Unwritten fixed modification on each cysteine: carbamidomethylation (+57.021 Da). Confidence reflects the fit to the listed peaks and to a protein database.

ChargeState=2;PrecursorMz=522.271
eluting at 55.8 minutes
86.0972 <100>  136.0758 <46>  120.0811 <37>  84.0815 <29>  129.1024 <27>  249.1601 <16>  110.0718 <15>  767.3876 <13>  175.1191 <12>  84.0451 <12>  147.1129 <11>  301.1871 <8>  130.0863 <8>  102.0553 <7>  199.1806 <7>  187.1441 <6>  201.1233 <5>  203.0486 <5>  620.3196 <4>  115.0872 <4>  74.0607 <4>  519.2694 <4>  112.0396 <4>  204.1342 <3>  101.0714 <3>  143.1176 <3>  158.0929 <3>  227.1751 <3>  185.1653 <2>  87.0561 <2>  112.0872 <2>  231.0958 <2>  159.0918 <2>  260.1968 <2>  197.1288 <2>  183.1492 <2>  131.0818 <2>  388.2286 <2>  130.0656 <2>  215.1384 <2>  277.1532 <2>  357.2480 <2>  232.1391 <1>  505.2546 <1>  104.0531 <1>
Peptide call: YIFTMGVGR
Estimated confidence: 99%
Monoisotopic mass: 1042.5270 Da
Share of listed intensity explained: 58%
Observed mass: 1042.527 Da
What each peak is:
86.0972 <100>[immonium L/I]  136.0758 <46>[immonium Y]  120.0811 <37>[immonium F]  84.0815 <29>[none]  129.1024 <27>[none]  249.1601 <16>[a2]  110.0718 <15>[none]  767.3876 <13>[y7]  175.1191 <12>[y1]  84.0451 <12>[none]  147.1129 <11>[none]  301.1871 <8>[none]  130.0863 <8>[none]  102.0553 <7>[none]  199.1806 <7>[none]  187.1441 <6>[none]  201.1233 <5>[none]  203.0486 <5>[none]  620.3196 <4>[y6]  115.0872 <4>[none]  74.0607 <4>[immonium T]  519.2694 <4>[y5]  112.0396 <4>[none]  204.1342 <3>[none]  101.0714 <3>[none]  143.1176 <3>[none]  158.0929 <3>[y1-NH3]  227.1751 <3>[none]  185.1653 <2>[none]  87.0561 <2>[none]  112.0872 <2>[immonium R-NH3]  231.0958 <2>[none]  159.0918 <2>[none]  260.1968 <2>[none]  197.1288 <2>[none]  183.1492 <2>[none]  131.0818 <2>[none]  388.2286 <2>[y4]  130.0656 <2>[none]  215.1384 <2>[none]  277.1532 <2>[b2]  357.2480 <2>[none]  232.1391 <1>[y2]  505.2546 <1>[none]  104.0531 <1>[immonium M]

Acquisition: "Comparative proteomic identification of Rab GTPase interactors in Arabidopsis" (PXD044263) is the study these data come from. The sample comes from Arabidopsis thaliana. Conditions of this sample: strain: Col-0; material: roots; treatment: naphthyl acetic acid; dose: 5 µM; time: 3 days after treatment (17 days growth); medium: 0.3x Murashige and Skoog, 1% sucrose, liquid; extract: anti-GFP co-immunoprecipitation of crosslinked microsomes. For digestion, trypsin was used. MS instrument: Q Exactive.